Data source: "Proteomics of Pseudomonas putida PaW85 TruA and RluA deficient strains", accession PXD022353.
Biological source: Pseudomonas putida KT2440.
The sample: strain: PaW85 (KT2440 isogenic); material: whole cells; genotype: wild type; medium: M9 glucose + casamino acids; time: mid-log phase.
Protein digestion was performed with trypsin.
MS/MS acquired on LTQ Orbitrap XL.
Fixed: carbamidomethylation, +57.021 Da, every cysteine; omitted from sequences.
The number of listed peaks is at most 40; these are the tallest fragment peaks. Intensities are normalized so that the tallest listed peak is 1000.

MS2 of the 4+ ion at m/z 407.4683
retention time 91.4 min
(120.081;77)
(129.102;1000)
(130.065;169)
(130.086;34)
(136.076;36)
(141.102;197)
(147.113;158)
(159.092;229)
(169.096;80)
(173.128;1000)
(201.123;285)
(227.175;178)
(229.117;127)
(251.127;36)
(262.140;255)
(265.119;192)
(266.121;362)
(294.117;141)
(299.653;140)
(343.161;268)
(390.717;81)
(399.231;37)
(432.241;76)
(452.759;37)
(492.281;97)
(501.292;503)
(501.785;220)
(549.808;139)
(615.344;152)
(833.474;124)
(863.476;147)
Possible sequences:
* LDNWPPASLKKDDK	firm, 99%
Calculated mass: 1625.8413 Da
Mass error: +1.7 ppm
Matched intensity: 44%
Backbone bonds with an ion: 7 of 13
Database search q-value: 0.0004
Taxon: Pseudomonas putida
Residues the ladder does not order: L1-D2, S8-D12
Annotated peaks: 147.113: y1; 262.140: y2; 833.474: y7; 452.759: y8²⁺; 549.808: y10²⁺; 229.117: b2; 343.161: b3; 129.102: y1-H2O; 130.086: y1-NH3; 615.344: y5-H2O; 492.281: y9-H2O²⁺; 201.123: a2; 159.092: W immonium